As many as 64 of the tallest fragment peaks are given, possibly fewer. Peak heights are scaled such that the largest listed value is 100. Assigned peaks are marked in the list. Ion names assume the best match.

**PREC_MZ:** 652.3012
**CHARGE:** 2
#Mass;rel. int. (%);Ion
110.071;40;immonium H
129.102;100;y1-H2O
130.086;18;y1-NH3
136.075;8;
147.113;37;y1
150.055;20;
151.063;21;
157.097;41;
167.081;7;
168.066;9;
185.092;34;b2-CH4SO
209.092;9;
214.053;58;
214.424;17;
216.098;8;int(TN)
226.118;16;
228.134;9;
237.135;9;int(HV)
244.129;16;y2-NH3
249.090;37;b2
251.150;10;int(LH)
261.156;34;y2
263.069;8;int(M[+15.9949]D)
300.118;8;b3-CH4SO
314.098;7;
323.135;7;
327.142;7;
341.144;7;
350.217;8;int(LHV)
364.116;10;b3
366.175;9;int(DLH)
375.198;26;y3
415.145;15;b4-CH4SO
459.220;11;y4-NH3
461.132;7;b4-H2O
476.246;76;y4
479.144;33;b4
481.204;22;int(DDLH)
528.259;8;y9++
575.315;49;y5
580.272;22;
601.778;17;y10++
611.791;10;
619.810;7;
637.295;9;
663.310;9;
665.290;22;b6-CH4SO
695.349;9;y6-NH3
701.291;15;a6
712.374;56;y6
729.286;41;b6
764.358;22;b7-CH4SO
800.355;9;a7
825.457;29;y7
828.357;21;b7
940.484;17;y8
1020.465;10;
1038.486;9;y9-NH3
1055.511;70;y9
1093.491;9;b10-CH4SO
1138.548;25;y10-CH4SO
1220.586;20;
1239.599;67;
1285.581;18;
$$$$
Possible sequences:
  TM[+15.9949]DDLHVTNNK, 99%
PTMs: oxidation on M2 | Calculated monoisotopic mass: 1302.5874 Da | Intensity explained: 71% | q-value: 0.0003 | Precursor neutral mass: 1302.588 Da

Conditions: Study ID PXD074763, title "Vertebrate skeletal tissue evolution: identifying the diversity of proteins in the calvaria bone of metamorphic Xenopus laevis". This one is from Xenopus laevis. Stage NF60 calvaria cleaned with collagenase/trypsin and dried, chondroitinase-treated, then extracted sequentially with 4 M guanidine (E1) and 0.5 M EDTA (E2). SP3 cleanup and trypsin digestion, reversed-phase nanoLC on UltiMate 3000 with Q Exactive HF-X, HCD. Sample conditions: material: calvaria bone (frontoparietal); time: stage NF60 (metamorphic tadpole). The protein sample was treated with trypsin for digestion. Acquisition was done on Q Exactive HF-X. Multiply charged fragments may be listed at their singly charged m/z, since the data were charge-deconvoluted.